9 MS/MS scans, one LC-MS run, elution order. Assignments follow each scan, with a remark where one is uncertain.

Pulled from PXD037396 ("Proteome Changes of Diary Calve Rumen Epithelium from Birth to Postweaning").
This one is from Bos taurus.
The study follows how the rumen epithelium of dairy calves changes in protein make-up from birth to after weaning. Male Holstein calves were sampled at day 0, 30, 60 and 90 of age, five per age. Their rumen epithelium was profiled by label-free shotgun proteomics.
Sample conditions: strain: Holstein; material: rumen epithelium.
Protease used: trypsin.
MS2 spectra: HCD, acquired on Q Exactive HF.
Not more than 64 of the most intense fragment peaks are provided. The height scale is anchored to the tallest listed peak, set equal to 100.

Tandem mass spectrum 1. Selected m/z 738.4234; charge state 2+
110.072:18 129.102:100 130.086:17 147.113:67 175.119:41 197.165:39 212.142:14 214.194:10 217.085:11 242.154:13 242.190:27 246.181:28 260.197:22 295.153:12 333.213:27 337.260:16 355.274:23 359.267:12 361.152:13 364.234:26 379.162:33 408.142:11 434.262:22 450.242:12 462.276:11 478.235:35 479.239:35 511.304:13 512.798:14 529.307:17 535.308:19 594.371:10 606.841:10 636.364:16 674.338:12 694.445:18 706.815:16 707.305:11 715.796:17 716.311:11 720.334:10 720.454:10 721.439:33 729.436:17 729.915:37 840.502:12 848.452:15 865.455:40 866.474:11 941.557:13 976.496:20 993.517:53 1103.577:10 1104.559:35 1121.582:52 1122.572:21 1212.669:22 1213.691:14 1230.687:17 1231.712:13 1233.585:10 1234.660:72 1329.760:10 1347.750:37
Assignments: 129.102 y1-H2O; 130.086 y1-NH3; 147.113 y1; 214.194 a2; 242.190 b2; 246.181 y2; 333.213 y3; 337.260 b3-H2O; 355.274 b3; 434.262 y4; 462.276 b8-H2O^2+; 512.798 b9-H2O^2+; 535.308 y5; 594.371 b5-NH3; 606.841 b11-H2O^2+; 636.364 y6; 721.439 b6-H2O; 729.915 precursor-NH3^2+; 840.502 b7; 848.452 y8-NH3; 865.455 y8; 941.557 b8; 976.496 y9-NH3; 993.517 y9; 1103.577 y10-H2O; 1104.559 y10-NH3; 1121.582 y10; 1212.669 b11-H2O; 1230.687 b11; 1234.660 y11; 1329.760 b12; 1347.750 y12
Candidate: KLLQQQTTTTSVK
P(correct): 0.99

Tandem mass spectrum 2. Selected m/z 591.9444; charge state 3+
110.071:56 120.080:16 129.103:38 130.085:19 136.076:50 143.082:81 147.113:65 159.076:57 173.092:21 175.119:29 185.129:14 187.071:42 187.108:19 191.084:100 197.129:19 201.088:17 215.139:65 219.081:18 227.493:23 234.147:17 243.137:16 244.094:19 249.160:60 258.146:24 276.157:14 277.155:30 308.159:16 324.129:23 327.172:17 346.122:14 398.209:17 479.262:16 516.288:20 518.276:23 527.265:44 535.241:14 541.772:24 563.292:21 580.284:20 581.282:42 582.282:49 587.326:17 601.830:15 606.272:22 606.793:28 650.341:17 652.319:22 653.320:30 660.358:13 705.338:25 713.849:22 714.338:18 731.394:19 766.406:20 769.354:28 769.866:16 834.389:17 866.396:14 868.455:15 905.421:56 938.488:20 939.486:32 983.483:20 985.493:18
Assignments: 110.071 H immonium; 129.103 y1-H2O; 130.085 y1-NH3; 147.113 y1; 191.084 a2; 219.081 b2; 258.146 y2-H2O; 276.157 y2; 324.129 int DHA; 606.793 y11^2+; 660.358 y6; 705.338 y13-NH3^2+; 713.849 y13^2+; 731.394 y7; 834.389 y15-H2O^2+; 868.455 y8; 983.483 y9
Candidate: SMQDVTQDHAALEAEK with an M+1 precursor
P(correct): 0.99

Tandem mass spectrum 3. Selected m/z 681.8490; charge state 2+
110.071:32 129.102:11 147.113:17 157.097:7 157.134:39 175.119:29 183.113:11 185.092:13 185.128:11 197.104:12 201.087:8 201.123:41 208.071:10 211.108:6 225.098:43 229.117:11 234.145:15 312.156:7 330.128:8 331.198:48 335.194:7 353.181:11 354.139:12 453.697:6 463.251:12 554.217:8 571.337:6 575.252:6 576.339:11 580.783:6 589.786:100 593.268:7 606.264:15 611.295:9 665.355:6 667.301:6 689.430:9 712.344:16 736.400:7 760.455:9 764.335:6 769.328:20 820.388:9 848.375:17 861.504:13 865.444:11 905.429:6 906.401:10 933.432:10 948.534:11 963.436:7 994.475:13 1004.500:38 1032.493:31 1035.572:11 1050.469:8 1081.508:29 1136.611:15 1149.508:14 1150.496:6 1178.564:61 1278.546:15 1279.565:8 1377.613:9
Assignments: no assignments
Candidate: not identified

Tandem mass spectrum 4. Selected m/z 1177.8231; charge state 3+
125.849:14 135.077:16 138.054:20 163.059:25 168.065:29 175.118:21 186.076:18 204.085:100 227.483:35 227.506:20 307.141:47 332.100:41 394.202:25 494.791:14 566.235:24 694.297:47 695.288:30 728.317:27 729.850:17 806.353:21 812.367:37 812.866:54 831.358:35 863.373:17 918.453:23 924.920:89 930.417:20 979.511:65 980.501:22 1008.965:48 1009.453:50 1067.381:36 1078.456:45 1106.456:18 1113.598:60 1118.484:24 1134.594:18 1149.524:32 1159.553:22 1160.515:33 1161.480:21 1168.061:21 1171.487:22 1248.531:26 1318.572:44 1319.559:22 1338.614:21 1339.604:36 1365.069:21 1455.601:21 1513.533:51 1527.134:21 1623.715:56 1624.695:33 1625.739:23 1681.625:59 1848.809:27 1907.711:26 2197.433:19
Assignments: 307.141 y2; 332.100 b3; 566.235 y4; 694.297 y6; 728.317 y13^2+; 812.367 y15^2+; 812.866 y15^2+ isotope; 831.358 y7; 924.920 y18^2+; 930.417 y8; 1008.965 y20^2+; 1067.381 b9; 1106.456 b21^2+; 1118.484 y10; 1171.487 precursor-NH3^3+; 1318.572 y12; 1455.601 y13; 1513.533 b13; 1623.715 y15; 1681.625 b15; 1848.809 y18
Candidate: GNC(+57.02)FC(+57.02)YGHASQC(+57.02)APAPGAPAHAEGMVHGAC(+57.02)VC(+57.02)K with an M+2 precursor
P(correct): 0.90

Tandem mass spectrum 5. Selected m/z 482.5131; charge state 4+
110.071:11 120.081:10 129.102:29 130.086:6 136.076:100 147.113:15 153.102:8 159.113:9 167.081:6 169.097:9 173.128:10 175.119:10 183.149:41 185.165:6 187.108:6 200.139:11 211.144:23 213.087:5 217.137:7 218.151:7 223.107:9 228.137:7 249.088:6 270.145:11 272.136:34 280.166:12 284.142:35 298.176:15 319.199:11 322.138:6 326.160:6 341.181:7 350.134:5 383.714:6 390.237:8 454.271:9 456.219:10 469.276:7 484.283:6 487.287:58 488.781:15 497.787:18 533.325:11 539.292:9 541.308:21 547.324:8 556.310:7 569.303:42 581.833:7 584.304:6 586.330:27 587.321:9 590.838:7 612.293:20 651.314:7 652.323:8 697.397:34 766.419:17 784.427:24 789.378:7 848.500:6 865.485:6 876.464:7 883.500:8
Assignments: 129.102 y1-H2O; 130.086 y1-NH3; 136.076 Y immonium; 147.113 y1; 169.097 int PA; 183.149 int PL-CO; 187.108 y4-NH3^2+; 200.139 y2-H2O; 211.144 int PL; 213.087 int DP; 218.151 y2; 270.145 int PAT; 272.136 b2; 280.166 int PSL-H2O; 284.142 y6-NH3^2+; 298.176 int PSL; 319.199 y3; 341.181 int PATA; 390.237 y4; 454.271 b8^2+; 456.219 b4; 469.276 y5-H2O; 487.287 y5; 488.781 b9-H2O^2+; 497.787 b9^2+; 541.308 a5; 547.324 b10^2+; 569.303 b5; 581.833 b11-H2O^2+; 584.304 y6; 590.838 b11^2+; 697.397 b6
Candidate: RDPSLKPLSVSYN(-17.03)PATAK
P(correct): 0.75

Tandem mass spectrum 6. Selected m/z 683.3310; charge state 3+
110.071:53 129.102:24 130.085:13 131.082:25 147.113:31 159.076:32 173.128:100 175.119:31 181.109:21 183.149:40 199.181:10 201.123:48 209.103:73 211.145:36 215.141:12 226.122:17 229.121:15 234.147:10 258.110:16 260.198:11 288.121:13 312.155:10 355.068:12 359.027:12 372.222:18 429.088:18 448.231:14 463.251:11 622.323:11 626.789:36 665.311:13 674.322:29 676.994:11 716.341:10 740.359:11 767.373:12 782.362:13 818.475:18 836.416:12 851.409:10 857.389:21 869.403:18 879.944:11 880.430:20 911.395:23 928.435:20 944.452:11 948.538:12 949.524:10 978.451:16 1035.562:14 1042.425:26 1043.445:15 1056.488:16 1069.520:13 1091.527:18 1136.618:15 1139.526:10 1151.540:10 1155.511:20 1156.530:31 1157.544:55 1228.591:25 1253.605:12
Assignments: 175.119 y1; 211.145 b2-NH3; 676.994 precursor-H2O^3+; 928.435 b18-NH3^2+
Candidate: KVGTEIC(+57.02)NGGPAPRSSTC(+57.02)R with an M+1 precursor
P(correct): 0.25
Next best: GPAAGPSLPFLGASGC(+57.02)PEAYK with an M+1 precursor (0.15)
The evidence is split between these peptides.

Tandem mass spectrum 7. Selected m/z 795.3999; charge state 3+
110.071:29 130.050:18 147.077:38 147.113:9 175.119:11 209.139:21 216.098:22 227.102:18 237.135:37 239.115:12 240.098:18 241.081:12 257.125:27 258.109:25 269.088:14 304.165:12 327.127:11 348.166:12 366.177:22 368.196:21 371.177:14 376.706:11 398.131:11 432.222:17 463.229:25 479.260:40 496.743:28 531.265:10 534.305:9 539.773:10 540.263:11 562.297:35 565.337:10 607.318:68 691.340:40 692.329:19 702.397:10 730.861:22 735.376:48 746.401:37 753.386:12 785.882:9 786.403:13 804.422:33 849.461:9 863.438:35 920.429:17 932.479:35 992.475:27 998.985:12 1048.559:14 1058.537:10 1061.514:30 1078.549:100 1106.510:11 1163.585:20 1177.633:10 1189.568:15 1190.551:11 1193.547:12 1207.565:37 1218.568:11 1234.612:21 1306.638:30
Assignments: 110.071 H immonium; 130.050 y1-NH3; 147.077 y1; 209.139 a2; 216.098 int SQ; 227.102 int PE; 237.135 b2; 257.125 y2-H2O; 258.109 y2-NH3; 304.165 b5^2+; 348.166 b3-H2O; 366.177 b3; 368.196 b6^2+; 432.222 b7^2+; 463.229 int PEVH; 479.260 b4; 496.743 b8^2+; 531.265 y9-NH3^2+; 539.773 y9^2+; 540.263 b9^2+; 562.297 int PEVHV; 607.318 b5; 691.340 int PEVHVE; 735.376 b6; 753.386 y6; 863.438 b7; 992.475 b8; 998.985 b17^2+; 1061.514 b9-H2O; 1078.549 y9; 1177.633 y10; 1189.568 b10-H2O; 1190.551 b10-NH3; 1207.565 b10; 1306.638 b11
Candidate: HVELQQQESQVPEVHVELQQ
P(correct): 0.99

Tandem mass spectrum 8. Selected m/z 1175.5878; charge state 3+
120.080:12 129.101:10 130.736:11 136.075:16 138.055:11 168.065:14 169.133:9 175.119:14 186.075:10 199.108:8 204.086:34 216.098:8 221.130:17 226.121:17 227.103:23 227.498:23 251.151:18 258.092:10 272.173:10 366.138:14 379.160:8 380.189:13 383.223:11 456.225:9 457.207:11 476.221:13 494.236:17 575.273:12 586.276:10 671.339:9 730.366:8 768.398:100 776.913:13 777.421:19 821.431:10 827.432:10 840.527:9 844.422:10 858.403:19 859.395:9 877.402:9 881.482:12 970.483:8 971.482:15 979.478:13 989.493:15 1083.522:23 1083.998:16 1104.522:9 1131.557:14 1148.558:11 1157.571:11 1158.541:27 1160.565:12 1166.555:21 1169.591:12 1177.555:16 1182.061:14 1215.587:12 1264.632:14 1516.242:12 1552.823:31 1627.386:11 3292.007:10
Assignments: 136.075 Y immonium; 175.119 y1; 251.151 b2; 380.189 b3; 476.221 b4-H2O; 494.236 b4; 768.398 y13-NH3^2+; 776.913 y13^2+; 777.421 y13^2+ isotope; 827.432 y14^2+; 840.527 y7; 979.478 b9; 1131.557 b11-H2O; 1169.591 precursor-NH3^3+; 1264.632 b12; 1552.823 y13
Candidate: IHENPSTSLLGDSPGTYTTPEEDELKELPVVR with an M+1 precursor
P(correct): 0.90

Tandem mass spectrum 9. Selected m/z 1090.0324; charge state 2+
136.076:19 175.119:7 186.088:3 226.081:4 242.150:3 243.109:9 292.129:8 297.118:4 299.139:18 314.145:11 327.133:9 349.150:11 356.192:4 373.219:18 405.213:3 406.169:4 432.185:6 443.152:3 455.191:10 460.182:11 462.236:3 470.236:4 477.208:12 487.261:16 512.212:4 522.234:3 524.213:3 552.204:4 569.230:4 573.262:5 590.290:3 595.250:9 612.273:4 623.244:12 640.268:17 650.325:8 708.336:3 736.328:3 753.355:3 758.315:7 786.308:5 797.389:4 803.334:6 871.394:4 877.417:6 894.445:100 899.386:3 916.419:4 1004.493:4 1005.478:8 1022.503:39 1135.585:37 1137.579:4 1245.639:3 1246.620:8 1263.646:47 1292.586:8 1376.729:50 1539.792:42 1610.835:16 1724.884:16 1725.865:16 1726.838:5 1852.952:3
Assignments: 136.076 Y immonium; 175.119 y1; 186.088 int NA; 242.150 int LQ; 243.109 int QN; 292.129 int YQ; 299.139 a2; 314.145 int QNA; 327.133 b2; 349.150 int NAY; 356.192 y3-NH3; 373.219 y3; 405.213 int YLQ; 406.169 int YQN; 455.191 b3; 462.236 int NAYL; 470.236 y4-NH3; 477.208 int YQNA; 487.261 y4; 522.234 int PFYN; 552.204 b4-NH3; 569.230 b4; 612.273 a5; 623.244 b5-NH3; 640.268 b5; 650.325 y5; 786.308 b6-NH3; 797.389 y6; 803.334 b6; 877.417 y7-NH3; 894.445 y7; 899.386 b7-NH3; 916.419 b7; 1004.493 y8-H2O; 1005.478 y8-NH3; 1022.503 y8; 1135.585 y9; 1245.639 y10-H2O; 1246.620 y10-NH3; 1263.646 y10; 1376.729 y11; 1539.792 y12; 1610.835 y13; 1724.884 y14
Candidate: YYQNAYLQLQPFYNPTR
P(correct): 0.75